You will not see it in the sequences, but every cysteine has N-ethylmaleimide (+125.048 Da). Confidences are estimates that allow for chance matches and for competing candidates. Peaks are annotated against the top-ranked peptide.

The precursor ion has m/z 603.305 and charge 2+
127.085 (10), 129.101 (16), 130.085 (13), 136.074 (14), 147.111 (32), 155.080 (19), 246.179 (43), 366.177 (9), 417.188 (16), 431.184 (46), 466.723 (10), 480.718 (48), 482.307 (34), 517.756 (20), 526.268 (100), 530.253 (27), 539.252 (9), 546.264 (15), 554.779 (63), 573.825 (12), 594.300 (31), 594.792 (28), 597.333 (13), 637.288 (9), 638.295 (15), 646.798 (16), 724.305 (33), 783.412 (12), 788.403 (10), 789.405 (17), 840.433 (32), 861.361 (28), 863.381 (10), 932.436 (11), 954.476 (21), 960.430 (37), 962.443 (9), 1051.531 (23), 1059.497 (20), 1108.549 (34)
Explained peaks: 147.11 = y(1); 246.18 = y(2); 482.31 = y(4); 597.33 = y(5); 783.41 = y(6); 840.43 = y(7); 954.48 = y(8); 1051.53 = y(9); 526.27 = y(9)++; 1108.55 = y(10); 554.78 = y(10)++; 155.08 = b(2); 366.18 = b(4); 724.31 = b(7); 861.36 = b(8); 431.18 = b(8)++; 960.43 = b(9); 480.72 = b(9)++; 1059.50 = b(10); 530.25 = b(10)++; 129.10 = y(1)-H2O; 130.09 = y(1)-NH3; 517.76 = y(9)-NH3++; 546.26 = y(10)-NH3++; 127.09 = a(2); 932.44 = a(9); 594.30 = parent-H2O++; 594.79 = parent-NH3++
Top candidate: PGPNGWDHVVK
Probability correct: 0.99
Modifications: none; Matched intensity: 85%; Bonds covered: 10 of 10; Peptide ends: one end was not made by the enzyme; Residues whose order the peaks leave open: none

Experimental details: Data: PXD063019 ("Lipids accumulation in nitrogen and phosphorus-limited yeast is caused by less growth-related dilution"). Species in the dataset: Yarrowia lipolytica and Rhodotorula toruloides. Experimental condition: strain: IFO0880; material: cells; method: label-free data-dependent acquisition, Orbitrap Fusion Lumos. Cleaved with trypsin. Dissociation method: HCD.